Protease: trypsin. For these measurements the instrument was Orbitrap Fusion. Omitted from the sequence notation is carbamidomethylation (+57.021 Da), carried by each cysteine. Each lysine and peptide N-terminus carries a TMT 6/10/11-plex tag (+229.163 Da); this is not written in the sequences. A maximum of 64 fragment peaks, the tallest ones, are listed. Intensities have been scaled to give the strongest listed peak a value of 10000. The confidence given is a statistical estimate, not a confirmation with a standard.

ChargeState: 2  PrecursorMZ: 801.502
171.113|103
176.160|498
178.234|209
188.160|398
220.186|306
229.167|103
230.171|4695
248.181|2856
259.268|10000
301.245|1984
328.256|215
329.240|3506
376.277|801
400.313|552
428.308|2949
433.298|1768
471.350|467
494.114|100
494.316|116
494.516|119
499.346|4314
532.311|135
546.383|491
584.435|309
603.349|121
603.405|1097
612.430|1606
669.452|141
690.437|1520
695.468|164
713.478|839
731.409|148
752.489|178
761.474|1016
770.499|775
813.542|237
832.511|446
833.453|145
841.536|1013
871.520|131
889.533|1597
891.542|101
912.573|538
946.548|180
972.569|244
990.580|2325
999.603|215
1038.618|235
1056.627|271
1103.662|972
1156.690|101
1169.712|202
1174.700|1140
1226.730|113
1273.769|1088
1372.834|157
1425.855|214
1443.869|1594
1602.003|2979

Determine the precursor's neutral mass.
With 1.00728 as the proton mass, (m/z − 1.00728) × 2 = 1600.989 Da.

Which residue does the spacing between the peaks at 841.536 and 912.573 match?
Gap of 71.037 observed, consistent with residue mass 71.037 for alanine (A).

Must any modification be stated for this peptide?
Nope.

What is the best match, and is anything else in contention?
VVAITGAASGLGK (confidence 99%)

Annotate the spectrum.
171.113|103 int. VA
176.160|498 ?
178.234|209 ?
188.160|398 ?
220.186|306 ?
229.167|103 ?
230.171|4695 whole tag
248.181|2856 ?
259.268|10000 ?
301.245|1984 a1
328.256|215 ?
329.240|3506 b1
376.277|801 y1
400.313|552 a2
428.308|2949 b2
433.298|1768 y2
471.350|467 a3
494.114|100 ?
494.316|116 ?
494.516|119 ?
499.346|4314 b3
532.311|135 ?
546.383|491 y3
584.435|309 a4
603.349|121 ?
603.405|1097 y4
612.430|1606 b4
669.452|141 ?
690.437|1520 y5
695.468|164 b5-H2O
713.478|839 b5
731.409|148 ?
752.489|178 b6-H2O
761.474|1016 y6
770.499|775 b6
813.542|237 a7
832.511|446 y7
833.453|145 ?
841.536|1013 b7
871.520|131 y8-H2O
889.533|1597 y8
891.542|101 ?
912.573|538 b8
946.548|180 ?
972.569|244 y9-H2O
990.580|2325 y9
999.603|215 b9
1038.618|235 b10-H2O
1056.627|271 b10
1103.662|972 y10
1156.690|101 y11-H2O
1169.712|202 b11
1174.700|1140 y11
1226.730|113 b12
1273.769|1088 y12
1372.834|157 ?
1425.855|214 ?
1443.869|1594 ?
1602.003|2979 precursor

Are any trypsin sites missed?
No missed cleavages.

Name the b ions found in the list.
b1, b2, b3, b4, b5, b6, b7, b8, b9, b10, b11 and b12.

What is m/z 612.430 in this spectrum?
The m/z 612.430 peak is b4, meaning the first 4 residues (VVAI), charge 1+.